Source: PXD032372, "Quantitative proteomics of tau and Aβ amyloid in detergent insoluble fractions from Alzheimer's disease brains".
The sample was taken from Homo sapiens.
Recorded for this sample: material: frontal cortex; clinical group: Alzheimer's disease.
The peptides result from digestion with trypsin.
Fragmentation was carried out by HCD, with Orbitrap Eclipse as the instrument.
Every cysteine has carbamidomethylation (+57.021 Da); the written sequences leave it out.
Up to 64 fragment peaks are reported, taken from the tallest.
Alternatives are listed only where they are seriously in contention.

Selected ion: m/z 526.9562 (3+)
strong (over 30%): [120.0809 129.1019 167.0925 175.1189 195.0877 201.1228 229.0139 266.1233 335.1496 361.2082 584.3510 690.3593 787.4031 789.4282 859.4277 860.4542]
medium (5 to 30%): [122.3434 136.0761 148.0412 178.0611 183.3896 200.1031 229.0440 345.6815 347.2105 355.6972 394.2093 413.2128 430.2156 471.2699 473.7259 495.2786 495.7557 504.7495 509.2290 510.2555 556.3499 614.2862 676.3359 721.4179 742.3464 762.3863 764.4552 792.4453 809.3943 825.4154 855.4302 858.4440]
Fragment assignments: 175.12 y1 +R; 690.36 y6; 345.68 y6(2+); 394.21 y7(2+) +P; 858.44 y8 +A; 471.27 b4; 584.35 b5 +L; 361.21 b6(2+) +H; 792.45 b7 +A; 120.08 b2-NH3(2+); 764.46 a7
Peptide: RVQSLHAPPSSMIR
Assignment confidence: strong, 90%
Monoisotopic mass: 1577.8460 Da
Mass error: +0.5 ppm
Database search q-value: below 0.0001
Protein: Rho GTPase-activating protein 32 (ARHGAP32, A7KAX9)
Measured neutral mass: 1577.847 Da